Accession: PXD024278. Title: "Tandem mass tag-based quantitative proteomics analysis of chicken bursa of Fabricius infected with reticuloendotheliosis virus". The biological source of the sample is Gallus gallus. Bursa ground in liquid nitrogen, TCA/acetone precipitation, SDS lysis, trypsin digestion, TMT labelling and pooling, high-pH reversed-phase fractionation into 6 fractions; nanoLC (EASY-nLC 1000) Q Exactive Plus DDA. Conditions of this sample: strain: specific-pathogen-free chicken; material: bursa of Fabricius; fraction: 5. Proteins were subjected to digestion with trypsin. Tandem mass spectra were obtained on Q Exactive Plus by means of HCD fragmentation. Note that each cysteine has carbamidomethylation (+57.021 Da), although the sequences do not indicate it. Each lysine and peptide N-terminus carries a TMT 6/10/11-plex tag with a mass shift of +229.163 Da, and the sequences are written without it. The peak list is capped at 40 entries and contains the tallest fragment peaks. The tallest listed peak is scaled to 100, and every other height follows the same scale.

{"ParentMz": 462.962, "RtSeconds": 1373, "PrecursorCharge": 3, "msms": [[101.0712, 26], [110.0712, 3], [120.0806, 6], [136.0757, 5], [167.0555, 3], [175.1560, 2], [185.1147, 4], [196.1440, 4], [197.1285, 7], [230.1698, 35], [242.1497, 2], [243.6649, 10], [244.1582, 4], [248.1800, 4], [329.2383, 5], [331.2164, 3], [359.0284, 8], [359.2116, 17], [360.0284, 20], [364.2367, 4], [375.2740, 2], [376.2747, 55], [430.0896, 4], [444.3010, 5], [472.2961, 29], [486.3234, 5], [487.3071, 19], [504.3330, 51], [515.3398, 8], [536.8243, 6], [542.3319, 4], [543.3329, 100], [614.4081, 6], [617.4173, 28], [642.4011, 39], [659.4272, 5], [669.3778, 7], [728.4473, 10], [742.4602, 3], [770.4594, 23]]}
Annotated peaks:
376.2747,y1
504.3330,y2
617.4173,y3
359.2116,b1
472.2961,b2
543.3329,b3
642.4011,b4
770.4594,b5
486.3234,y2-H2O
487.3071,y2-NH3
244.1582,y2-NH3++
728.4473,y4-NH3
331.2164,a1
444.3010,a2
515.3398,a3
614.4081,a4
742.4602,a5
242.1497,int QI
101.0712,immonium Q
230.1698,intact tag
Suggested sequence: ELAVQIQK
Confidence: likely, 70%
Other contenders: EIAVQLQK - unlikely, 30%